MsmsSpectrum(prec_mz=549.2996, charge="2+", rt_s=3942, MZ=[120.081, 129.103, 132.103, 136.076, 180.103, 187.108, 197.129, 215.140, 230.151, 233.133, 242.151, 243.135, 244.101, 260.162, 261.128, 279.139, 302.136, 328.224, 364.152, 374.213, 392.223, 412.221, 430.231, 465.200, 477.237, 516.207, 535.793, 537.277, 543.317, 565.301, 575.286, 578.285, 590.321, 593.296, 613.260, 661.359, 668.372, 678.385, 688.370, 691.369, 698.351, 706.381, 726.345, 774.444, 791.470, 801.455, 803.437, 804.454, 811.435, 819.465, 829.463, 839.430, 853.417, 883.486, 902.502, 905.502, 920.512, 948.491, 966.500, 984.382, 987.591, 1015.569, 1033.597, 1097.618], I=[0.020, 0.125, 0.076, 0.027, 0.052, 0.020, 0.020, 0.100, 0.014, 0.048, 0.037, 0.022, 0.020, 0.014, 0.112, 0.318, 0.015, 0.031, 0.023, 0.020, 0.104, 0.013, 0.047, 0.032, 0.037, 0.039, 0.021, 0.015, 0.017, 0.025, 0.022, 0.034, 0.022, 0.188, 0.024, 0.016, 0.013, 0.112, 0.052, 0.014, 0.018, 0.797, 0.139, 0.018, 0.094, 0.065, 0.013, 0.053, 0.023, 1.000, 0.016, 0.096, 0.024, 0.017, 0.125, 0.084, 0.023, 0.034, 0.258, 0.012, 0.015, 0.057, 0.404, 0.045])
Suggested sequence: KTAEYILM[Oxidation]L (confidence 99%)
Theoretical neutral mass: 1096.5838 Da; Precursor error: +0.7 ppm; Backbone bonds with an ion: 6 of 8; Source protein: Carbohydrate-responsive element-binding protein (MLXIPL, Q9NP71); Location: 695-703; Order taken from the database: K1-T2, A3-E4
Fragment matches: y1 132.103; y2 279.139; y3 392.223; y5 668.372; b2 230.151; b4 430.231; b5 593.296; b6 706.381; b7 819.465; b8 966.500; y2-64 215.140; y2-18 261.128; y3-64 328.224; y3-18 374.213; y7-64 804.454; y8-64 905.502; b4-18 412.221; b5-18 575.286; b6-18 688.370; b7-18 801.455; b8-64 902.502; b8-18 948.491; a5 565.301; a6 678.385; a7 791.470; int TAE 302.136; int AEY 364.152; int TAEY 465.200; int AEYI 477.237; int YILM[Oxidation] 537.277; imm(Y) 136.076

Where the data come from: The specimen is from Homo sapiens. Experimental condition: strain: ECN90 beta-cell line; material: pancreatic beta cells; treatment: interferon-alpha; fraction: even HPLC fractions pool. The spectra come from peptides that were not subjected to protease digestion. Measured on Q Exactive HF.